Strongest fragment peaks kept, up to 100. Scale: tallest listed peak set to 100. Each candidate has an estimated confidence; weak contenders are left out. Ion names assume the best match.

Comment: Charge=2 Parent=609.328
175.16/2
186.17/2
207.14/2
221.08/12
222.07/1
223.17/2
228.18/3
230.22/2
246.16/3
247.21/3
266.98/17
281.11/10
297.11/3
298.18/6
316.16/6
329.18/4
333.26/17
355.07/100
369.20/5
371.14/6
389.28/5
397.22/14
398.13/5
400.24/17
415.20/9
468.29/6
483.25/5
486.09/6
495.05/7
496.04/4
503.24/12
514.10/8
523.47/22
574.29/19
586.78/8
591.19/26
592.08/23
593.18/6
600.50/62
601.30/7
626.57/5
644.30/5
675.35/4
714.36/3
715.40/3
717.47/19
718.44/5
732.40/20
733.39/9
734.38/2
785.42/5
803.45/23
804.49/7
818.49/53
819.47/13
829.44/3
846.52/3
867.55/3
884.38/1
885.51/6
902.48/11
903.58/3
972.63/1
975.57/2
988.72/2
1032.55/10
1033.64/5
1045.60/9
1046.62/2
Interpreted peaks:
mz,ion
175.16,y1
186.17,b2
297.11,b3-H2O
298.18,b3-NH3
389.28,y3
415.20,b7 2+
600.50,precursor-H2O 2+
785.42,y6-NH3
829.44,b7
885.51,y7-H2O
902.48,a8
1032.55,y8
1033.64,y8 M+1
Candidate: KGETLQD(+57.02)TIR
Confidence in the match: possible, 40%
Also possible: something else - possible, 60%
Observed mass: 1216.641 Da

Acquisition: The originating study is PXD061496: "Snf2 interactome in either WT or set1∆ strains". The sample was sourced from Saccharomyces cerevisiae. Sample conditions: material: Snf2-GFP affinity purification; extract: GFP nanobody pull-down, in-gel trypsin digest. The proteins had been digested by trypsin. Spectrometer: Orbitrap Fusion. Low-resolution MS/MS; allow 0.5 m/z on fragment masses.